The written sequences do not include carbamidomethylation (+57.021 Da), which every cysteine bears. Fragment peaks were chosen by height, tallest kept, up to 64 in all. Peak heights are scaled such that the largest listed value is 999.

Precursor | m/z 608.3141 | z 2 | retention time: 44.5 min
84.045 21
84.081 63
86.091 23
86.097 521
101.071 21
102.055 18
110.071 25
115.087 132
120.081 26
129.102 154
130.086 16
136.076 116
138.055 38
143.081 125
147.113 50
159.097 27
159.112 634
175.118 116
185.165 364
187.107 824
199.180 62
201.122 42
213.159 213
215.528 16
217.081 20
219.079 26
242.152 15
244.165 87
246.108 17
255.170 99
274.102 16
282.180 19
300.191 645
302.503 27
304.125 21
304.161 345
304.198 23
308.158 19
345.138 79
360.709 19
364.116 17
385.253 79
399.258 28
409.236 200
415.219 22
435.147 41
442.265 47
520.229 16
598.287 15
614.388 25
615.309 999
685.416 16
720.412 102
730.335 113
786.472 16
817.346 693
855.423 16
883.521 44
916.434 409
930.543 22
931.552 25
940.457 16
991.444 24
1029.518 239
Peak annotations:
84.045  imm(E-H2O)
86.097  imm(L/I)
102.055  imm(E)
159.112  a_2
175.118  y_1
185.165  VL-CO internal
187.107  b_2
213.159  VL internal
282.180  b_3-H2O
300.191  b_3
304.161  y_2
308.158  y_5++
399.258  b_4
415.219  LVSD internal
598.287  y_5-NH3
615.309  y_5
730.335  y_6
916.434  y_8
1029.518  y_9
Interpretation: SVLVSDPVDER (99%)
Modifications: none | Chemical formula: C51H86N14O20 | Calculated monoisotopic mass: 1214.6143 Da | Error: -0.5 ppm | Share of listed intensity explained: 67% | Cleavages seen: 7 of 10 | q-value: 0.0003 | Source protein: D-3-phosphoglycerate dehydrogenase (100116297, A0A7M7G255) | Neutral mass: 1214.614 Da | Order taken from the database: S1-V2, P7-D9
Probably mixed in: AASDIAM[Oxidation]TDLPPTHPIR, 3+, precursor 607.98. Ions: b_2 143.081, b_4 345.138, y_3 385.253, y_6 720.412, y_8 930.543

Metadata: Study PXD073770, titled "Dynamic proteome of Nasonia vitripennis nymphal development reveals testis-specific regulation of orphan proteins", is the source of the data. Sample from Nasonia vitripennis. Proteins were digested with trypsin. For these measurements the instrument was Q Exactive HF.